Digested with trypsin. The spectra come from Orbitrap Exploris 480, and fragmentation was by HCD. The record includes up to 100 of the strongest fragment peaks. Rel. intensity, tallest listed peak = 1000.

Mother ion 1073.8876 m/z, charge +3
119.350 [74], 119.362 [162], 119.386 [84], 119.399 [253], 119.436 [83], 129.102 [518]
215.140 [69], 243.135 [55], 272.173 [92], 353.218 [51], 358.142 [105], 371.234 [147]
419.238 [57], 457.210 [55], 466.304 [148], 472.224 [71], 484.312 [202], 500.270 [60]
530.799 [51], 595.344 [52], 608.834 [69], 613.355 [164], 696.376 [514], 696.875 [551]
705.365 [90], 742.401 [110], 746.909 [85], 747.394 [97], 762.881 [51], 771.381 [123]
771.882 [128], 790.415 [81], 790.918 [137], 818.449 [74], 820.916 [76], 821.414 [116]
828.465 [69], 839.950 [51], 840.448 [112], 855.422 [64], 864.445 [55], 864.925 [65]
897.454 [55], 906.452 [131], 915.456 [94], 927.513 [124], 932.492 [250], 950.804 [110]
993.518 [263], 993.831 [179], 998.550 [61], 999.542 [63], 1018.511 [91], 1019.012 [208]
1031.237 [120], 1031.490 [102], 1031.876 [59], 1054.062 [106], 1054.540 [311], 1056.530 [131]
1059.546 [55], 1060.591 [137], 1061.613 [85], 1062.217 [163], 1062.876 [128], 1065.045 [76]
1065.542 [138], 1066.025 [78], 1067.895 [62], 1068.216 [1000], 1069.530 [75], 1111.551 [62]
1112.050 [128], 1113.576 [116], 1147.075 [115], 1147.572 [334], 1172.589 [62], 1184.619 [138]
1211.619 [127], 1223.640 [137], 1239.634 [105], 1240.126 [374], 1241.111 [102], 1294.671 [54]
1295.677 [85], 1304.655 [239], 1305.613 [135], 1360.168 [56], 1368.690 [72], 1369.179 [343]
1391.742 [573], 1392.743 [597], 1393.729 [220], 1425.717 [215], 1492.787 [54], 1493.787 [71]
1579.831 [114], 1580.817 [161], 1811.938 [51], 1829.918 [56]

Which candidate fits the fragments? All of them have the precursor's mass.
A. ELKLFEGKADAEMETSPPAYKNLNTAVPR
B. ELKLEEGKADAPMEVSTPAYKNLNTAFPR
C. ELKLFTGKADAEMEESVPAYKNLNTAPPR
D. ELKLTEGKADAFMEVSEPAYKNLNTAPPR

Select B (ELKLEEGKADAPMEVSTPAYKNLNTAFPR). b and y ions that find a matching peak: 5 for A, 33 for B, 5 for C and 5 for D.

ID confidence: confident, 99%
Annotated peaks:
  1068.216 precursor-NH3^3
  1392.743 y12 isotope
  1391.742 y12
  696.875 y12^2 isotope
  696.376 y12^2
  932.492 y8
  1019.012 y18^2 isotope
  484.312 b4
  613.355 b5
  466.304 b4-H2O
  371.234 b3
  1184.619 b11
  1223.640 y10
  1060.591 y9
  790.918 y14^2 isotope
  906.452 b17-NH3^2
  771.882 b14^2 isotope
  1112.050 y20^2 isotope
  927.513 b8
  771.381 b14^2
  1113.576 b10
  821.414 b15^2 isotope
  1147.075 y21^2
  1579.831 y14
  742.401 b6
  358.142 internal PME
  1239.634 y23^2
  915.456 y8-NH3
  272.173 y2
  1018.511 y18^2
  705.365 y6
  1295.677 y11 isotope
  746.909 y13^2
  790.415 y14^2
  820.916 b15^2
  818.449 y7
  1368.690 y25^2
  1493.787 y13 isotope
  215.140 a2
  855.422 b16-H2O^2
  1067.895 precursor-H2O^3
  1111.551 y20^2
  998.550 b9
  500.270 internal KLEE
  419.238 y3
  1360.168 y25-NH3^2
  243.135 b2
  864.445 b16^2
  457.210 internal PMEV
  1294.671 y11
  1492.787 y13
  595.344 b5-H2O
  353.218 b3-H2O
  839.950 y15^2
  530.799 y9^2
  762.881 b14-NH3^2